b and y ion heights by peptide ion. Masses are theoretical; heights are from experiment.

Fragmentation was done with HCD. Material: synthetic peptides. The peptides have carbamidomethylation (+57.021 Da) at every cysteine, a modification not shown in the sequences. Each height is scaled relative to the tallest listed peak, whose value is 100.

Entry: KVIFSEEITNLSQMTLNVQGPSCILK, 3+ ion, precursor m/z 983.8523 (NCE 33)
• 774.418 → 100 = y7,
• 1115.588 → 42 = y10,
• 1001.545 → 39 = y9,
• 147.113 → 38 = y1,
• 902.476 → 37 = y8,
• 717.396 → 37 = y6,
• 946.524 → 36 = b8,
• 1161.615 → 33 = b10,
• 1274.699 → 20 = b11,
• 833.440 → 19 = b7,
• 1329.719 → 17 = y12,
• 341.255 → 17 = b3,
• 260.197 → 16 = y2,
• 488.323 → 14 = b4,
• 951.992 → 14 = y17^2+,
• 581.311 → 14 = b10^2+,
• 1002.516 → 13 = y18^2+,
• 1361.731 → 12 = b12,
• 533.312 → 12 = y4,
• 681.369 → 12 = b12^2+,
• 1228.672 → 11 = y11,
• 704.398 → 10 = b6

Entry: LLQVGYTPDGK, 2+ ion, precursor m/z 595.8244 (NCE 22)
• 737.346 → 100 = y7,
• 482.740 → 66 = y9^2+,
• 836.415 → 61 = y8,
• 355.234 → 57 = b3,
• 964.473 → 41 = y9,
• 227.175 → 27 = b2,
• 454.302 → 24 = b4,
• 517.262 → 19 = y5,
• 680.325 → 18 = y6,
• 416.214 → 18 = y4,
• 539.282 → 16 = y10^2+,
• 511.324 → 7 = b5,
• 775.435 → 6 = b7,
• 674.387 → 5 = b6,
• 204.134 → 5 = y2,
• 1077.557 → 2 = y10,
• 987.515 → 1 = b9,
• 147.113 → 1 = y1

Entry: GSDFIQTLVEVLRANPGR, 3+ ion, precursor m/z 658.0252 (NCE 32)
• 726.918 → 100 = y13^2+,
• 783.458 → 60 = y7,
• 783.460 → 60 = y14^2+,
• 662.888 → 45 = y12^2+,
• 856.994 → 15 = y15^2+,
• 260.088 → 15 = b3,
• 612.365 → 12 = y11^2+,
• 914.507 → 12 = y16^2+,
• 175.119 → 10 = y1,
• 407.156 → 10 = b4,
• 555.823 → 8 = y10^2+,
• 441.767 → 5 = y8^2+,
• 506.288 → 4 = y9^2+,
• 520.240 → 3 = b5

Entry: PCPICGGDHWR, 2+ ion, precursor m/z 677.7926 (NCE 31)
• 1097.495 → 100 = y9,
• 258.091 → 51 = b2,
• 549.251 → 29 = y9^2+,
• 887.358 → 29 = y7,
• 498.257 → 24 = y3,
• 175.119 → 23 = y1,
• 629.266 → 23 = y10^2+,
• 727.327 → 9 = y6,
• 1257.525 → 8 = y10,
• 857.328 → 6 = b8